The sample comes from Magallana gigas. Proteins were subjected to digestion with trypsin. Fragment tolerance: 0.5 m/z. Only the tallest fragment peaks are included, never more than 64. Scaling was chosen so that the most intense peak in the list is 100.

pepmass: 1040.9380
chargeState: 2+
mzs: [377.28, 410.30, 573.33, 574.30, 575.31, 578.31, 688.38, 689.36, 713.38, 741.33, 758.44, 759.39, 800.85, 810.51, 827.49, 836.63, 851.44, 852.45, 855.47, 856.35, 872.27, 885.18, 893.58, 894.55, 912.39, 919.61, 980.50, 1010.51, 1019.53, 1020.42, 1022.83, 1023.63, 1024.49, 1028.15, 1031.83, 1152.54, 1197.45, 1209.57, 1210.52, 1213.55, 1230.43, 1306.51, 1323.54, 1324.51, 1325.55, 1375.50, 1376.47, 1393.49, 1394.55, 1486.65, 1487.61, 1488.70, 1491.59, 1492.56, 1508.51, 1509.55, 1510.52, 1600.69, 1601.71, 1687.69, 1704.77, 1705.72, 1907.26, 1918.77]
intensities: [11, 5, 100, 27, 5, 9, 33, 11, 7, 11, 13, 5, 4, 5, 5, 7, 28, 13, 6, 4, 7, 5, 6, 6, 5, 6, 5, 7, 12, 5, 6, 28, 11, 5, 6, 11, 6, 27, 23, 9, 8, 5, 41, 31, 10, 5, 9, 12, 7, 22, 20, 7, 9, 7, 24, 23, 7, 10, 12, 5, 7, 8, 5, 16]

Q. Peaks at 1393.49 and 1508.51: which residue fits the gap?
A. A gap of 115.02 fits aspartate (D), residue mass 115.03.

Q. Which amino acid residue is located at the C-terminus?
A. R = arginine.

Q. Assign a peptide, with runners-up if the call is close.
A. {"FFDANYNGDGEYDPVMAR": "confident, 99%"}

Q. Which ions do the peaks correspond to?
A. y3 377.28, y5 573.33, y6 688.38, y7 851.44, y8 980.50, y10 1152.54, y11 1209.57, y12 1323.54, y13 1486.65, y14 1600.69, y14++ 800.85, y15++ 836.63, b3 410.30, b6 758.44, b7 872.27, b11 1230.43, b12 1393.49, b13 1508.51, b15 1704.77, y9-H2O 1019.53, y12-NH3 1306.51, y15-H2O++ 827.49, b5-NH3 578.31, b6-NH3 741.33, b7-NH3 855.47, b8-NH3 912.39, b11-NH3 1213.55, b12-H2O 1375.50, b12-NH3 1376.47, b13-NH3 1491.59, b15-NH3 1687.69, y5 isotope 574.30, y6 isotope 689.36, b6 isotope 759.39, y7 isotope 852.45, b7-NH3 isotope 856.35, y11 isotope 1210.52, y12 isotope 1324.51, b12 isotope 1394.55, y13 isotope 1487.61, b13-NH3 isotope 1492.56, b13 isotope 1509.55, y14 isotope 1601.71, b15 isotope 1705.72

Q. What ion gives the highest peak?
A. m/z 573.33, ion y5, the last 5 residues (PVMAR), charge 1+.